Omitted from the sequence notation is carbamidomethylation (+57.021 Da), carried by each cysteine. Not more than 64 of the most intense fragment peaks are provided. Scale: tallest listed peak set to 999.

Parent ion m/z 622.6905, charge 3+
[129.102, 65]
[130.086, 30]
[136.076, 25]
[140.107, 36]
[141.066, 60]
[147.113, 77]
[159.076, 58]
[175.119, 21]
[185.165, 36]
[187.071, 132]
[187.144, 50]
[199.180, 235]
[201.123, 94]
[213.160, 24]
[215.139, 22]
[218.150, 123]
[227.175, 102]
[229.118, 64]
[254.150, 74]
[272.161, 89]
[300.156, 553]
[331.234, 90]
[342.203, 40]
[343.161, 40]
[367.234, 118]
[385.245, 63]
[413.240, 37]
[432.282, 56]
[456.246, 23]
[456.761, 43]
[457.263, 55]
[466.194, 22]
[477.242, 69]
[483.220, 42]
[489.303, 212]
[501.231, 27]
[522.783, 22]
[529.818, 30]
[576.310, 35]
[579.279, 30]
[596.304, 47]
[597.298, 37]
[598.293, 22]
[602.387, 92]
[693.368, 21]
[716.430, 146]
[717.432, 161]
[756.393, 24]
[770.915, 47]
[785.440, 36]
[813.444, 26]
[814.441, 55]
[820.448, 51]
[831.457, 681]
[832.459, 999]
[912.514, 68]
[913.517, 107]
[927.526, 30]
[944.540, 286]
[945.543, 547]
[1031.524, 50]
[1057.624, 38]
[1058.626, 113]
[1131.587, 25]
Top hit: LLVGVDEKLNPEDIK[Propionyl]K, tentative
What each peak is: 147.113 is y1, 331.234 is y2, 785.440 is y6, 770.915 is y13^2, 820.448 is y14^2, 227.175 is b2, 129.102 is y1-H2O, 130.086 is y1-NH3, 199.180 is a2

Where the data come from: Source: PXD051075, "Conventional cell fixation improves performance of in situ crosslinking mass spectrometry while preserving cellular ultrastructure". The study's record names Escherichia coli and Homo sapiens. Live, formaldehyde-fixed or fixed+permeabilized A549 cells labeled with 1 mM NHS ester for 30 min, Tris-quenched, formaldehyde reversed by boiling, SP3 cleanup, trypsin digest, C18 ZipTip; nanoLC C18 50 cm, Orbitrap Eclipse DDA stepped HCD. Sample details: strain: A549; material: cells; treatment: no fixation; dose: 1 mM labeling reagent; time: 30 min labeling; medium: Ham's F-12K with 10% FBS. Cleaved with trypsin. MS/MS on Orbitrap Eclipse, fragmentation by HCD.